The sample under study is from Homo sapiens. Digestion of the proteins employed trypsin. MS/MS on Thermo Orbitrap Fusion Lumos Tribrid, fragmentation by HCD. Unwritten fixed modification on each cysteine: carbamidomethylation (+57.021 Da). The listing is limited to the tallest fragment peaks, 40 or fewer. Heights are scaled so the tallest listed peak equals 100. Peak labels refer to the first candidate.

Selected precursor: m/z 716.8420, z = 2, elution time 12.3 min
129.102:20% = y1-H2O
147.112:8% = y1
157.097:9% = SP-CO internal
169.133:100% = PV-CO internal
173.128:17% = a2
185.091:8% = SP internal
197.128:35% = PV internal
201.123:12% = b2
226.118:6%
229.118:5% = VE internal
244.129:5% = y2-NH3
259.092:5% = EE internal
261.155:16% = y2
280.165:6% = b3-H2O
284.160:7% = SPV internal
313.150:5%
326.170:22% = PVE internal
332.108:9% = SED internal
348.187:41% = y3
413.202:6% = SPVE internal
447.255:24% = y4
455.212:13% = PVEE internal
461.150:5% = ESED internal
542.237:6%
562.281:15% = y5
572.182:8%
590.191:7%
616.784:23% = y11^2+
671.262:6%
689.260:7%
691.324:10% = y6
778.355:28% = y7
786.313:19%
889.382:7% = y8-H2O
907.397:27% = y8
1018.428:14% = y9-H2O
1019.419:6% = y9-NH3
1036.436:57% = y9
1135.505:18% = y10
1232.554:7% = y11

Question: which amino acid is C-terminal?
Lysine [K].

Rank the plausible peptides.
ISPVEESEDVSNK - 99%

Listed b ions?
b2.

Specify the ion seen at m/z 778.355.
Peak m/z 778.355 -> y7: the last 7 residues (SEDVSNK), charge 1+.